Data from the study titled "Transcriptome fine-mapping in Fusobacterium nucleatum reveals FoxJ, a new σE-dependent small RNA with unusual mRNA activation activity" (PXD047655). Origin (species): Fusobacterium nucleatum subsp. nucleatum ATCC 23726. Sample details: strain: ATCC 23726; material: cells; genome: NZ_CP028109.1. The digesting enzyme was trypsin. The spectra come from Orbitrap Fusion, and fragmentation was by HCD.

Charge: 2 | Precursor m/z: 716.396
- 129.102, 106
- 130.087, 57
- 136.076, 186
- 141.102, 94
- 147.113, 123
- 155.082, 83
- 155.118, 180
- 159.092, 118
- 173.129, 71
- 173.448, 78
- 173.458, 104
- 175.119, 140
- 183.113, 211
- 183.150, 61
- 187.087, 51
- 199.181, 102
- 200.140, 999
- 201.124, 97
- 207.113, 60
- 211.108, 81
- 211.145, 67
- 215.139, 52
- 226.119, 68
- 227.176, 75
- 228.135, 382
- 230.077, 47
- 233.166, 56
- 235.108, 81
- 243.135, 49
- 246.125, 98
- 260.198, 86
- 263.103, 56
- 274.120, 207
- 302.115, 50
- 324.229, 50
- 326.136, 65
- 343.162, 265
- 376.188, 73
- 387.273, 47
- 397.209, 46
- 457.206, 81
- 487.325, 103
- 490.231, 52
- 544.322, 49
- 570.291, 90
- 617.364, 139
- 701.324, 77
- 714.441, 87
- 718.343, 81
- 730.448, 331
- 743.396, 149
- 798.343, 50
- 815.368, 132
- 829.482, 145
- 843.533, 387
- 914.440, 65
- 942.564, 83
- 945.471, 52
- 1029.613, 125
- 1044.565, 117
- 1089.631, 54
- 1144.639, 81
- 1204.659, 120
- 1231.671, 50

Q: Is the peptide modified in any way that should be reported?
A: Yes, the peptide is modified: deamidation on N6.

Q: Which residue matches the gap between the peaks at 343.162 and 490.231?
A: Between the peaks lies a gap of 147.069, matching phenylalanine (F), for which the residue mass is 147.068.

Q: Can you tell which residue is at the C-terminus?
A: K, that is, lysine.

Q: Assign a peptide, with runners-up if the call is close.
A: NIDFLN(deam)NLNILK
How sure: 95%
Runners-up: NIDFLNN(deam)LNILK 5%

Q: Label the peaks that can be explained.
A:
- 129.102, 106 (y1-H2O)
- 130.087, 57 (y1-NH3)
- 136.076, 186 (?)
- 141.102, 94 (?)
- 147.113, 123 (y1)
- 155.082, 83 (?)
- 155.118, 180 (?)
- 159.092, 118 (?)
- 173.129, 71 (?)
- 173.448, 78 (?)
- 173.458, 104 (?)
- 175.119, 140 (?)
- 183.113, 211 (?)
- 183.150, 61 (?)
- 187.087, 51 (?)
- 199.181, 102 (?)
- 200.140, 999 (a2)
- 201.124, 97 (?)
- 207.113, 60 (?)
- 211.108, 81 (b2-NH3)
- 211.145, 67 (?)
- 215.139, 52 (?)
- 226.119, 68 (?)
- 227.176, 75 (?)
- 228.135, 382 (b2)
- 230.077, 47 (?)
- 233.166, 56 (?)
- 235.108, 81 (?)
- 243.135, 49 (?)
- 246.125, 98 (?)
- 260.198, 86 (y2)
- 263.103, 56 (?)
- 274.120, 207 (?)
- 302.115, 50 (?)
- 324.229, 50 (?)
- 326.136, 65 (b3-NH3)
- 343.162, 265 (b3)
- 376.188, 73 (int(IDF))
- 387.273, 47 (?)
- 397.209, 46 (?)
- 457.206, 81 (int(N(deam)NLN))
- 487.325, 103 (y4)
- 490.231, 52 (b4)
- 544.322, 49 (?)
- 570.291, 90 (?)
- 617.364, 139 (?)
- 701.324, 77 (?)
- 714.441, 87 (?)
- 718.343, 81 (b6)
- 730.448, 331 (?)
- 743.396, 149 (?)
- 798.343, 50 (?)
- 815.368, 132 (?)
- 829.482, 145 (y7)
- 843.533, 387 (?)
- 914.440, 65 (?)
- 942.564, 83 (y8)
- 945.471, 52 (b8)
- 1029.613, 125 (?)
- 1044.565, 117 (?)
- 1089.631, 54 (y9)
- 1144.639, 81 (?)
- 1204.659, 120 (y10)
- 1231.671, 50 (?)

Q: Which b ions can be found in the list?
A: b2, b3, b4, b6 and b8.